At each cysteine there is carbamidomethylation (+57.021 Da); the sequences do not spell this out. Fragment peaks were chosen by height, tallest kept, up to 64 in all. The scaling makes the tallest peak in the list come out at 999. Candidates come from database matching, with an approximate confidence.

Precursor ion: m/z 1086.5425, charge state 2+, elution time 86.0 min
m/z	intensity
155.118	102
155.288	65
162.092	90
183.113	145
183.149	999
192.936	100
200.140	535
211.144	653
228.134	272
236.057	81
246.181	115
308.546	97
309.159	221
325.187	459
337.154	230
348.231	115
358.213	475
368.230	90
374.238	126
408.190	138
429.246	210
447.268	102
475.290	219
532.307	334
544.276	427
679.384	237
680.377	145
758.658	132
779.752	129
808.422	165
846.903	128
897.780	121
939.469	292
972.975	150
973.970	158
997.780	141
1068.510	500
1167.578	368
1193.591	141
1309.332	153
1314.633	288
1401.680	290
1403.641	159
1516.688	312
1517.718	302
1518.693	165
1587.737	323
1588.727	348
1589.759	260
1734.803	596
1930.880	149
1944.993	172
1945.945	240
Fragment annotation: 246.181 (y_2 +VK), 374.238 (y_4 +GA), 475.290 (y_5 +T), 532.307 (y_6 +G), 679.384 (y_7 +F), 808.422 (y_8 +E), 939.469 (y_9 +M), 1068.510 (y_10 +E), 1167.578 (y_11 +V), 1314.633 (y_12 +F), 1401.680 (y_13 +S), 1516.688 (y_14 +D), 1587.737 (y_15 +A), 1734.803 (y_16 +F), 972.975 (y_18^2 +PI), 228.134 (b_2 +NL), 325.187 (b_3 +P), 200.140 (a_2), 183.149 (internal-LP-CO), 211.144 (internal-LP), 358.213 (internal-PIF), 544.276 (internal-PIFAD), 1588.727 (y_15 isotope)
Peptide call: NLPIFADSFVEMEFGTGAVK (0.99)
Formula: C100H150N22O30S; Error: +4.4 ppm; Cleavages seen: 16 of 19; Order not fixed by the main ion series: N1-L2, G17-A18, V19-K20

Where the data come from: The enzyme used for digestion was trypsin. The experiment used HCD for fragmentation.